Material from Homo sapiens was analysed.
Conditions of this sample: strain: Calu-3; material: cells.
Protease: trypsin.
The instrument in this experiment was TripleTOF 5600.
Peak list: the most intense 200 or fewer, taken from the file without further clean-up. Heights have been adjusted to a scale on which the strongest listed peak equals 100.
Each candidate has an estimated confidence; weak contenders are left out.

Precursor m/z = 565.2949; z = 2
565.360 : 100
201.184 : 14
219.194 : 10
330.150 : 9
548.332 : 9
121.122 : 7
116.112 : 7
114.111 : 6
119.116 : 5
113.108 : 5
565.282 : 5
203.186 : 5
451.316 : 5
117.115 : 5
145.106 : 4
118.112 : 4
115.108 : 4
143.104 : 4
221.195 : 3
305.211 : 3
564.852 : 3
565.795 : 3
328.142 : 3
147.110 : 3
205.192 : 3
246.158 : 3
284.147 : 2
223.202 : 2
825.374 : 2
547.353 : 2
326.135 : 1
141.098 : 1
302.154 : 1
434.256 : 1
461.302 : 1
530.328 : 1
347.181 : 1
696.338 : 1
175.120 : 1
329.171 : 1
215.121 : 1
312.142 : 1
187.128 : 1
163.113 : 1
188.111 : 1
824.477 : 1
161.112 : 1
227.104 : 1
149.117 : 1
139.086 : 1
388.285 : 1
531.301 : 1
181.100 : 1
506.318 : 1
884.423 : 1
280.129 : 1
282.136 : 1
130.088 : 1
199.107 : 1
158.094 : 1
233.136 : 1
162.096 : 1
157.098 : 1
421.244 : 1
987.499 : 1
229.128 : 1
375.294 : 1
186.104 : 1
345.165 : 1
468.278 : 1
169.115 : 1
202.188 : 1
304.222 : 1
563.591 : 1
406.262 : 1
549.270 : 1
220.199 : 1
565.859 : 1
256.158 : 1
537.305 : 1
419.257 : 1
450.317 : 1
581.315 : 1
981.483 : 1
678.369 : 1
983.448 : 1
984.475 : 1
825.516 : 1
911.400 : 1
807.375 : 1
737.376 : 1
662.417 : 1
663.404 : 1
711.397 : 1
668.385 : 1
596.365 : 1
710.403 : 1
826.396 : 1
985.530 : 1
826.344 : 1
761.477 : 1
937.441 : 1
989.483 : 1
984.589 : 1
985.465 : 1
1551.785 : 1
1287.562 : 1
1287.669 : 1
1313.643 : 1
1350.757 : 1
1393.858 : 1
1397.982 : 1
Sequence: [iTRAQ8plex]-EFSSEAR - 90%
Modifications: an iTRAQ 8-plex tag on the N-terminus
Bond coverage: 4 of 6
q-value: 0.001
From protein: Heat shock protein 75 kDa, mitochondrial (TRAP1, Q12931)
Protein positions: 263-269
Annotated peaks: 175.120 = y1 | 246.158 = y2 | 549.270 = y5 | 696.338 = y6 | 434.256 = b1 | 581.315 = b2 | 884.423 = b5 | 158.094 = y1-NH3 | 229.128 = y2-NH3 | 737.376 = b4-H2O | 406.262 = a1 | 113.108 = tag reporter | 114.111 = tag reporter | 115.108 = tag reporter | 116.112 = tag reporter | 117.115 = tag reporter | 118.112 = tag reporter | 119.116 = tag reporter | 121.122 = tag reporter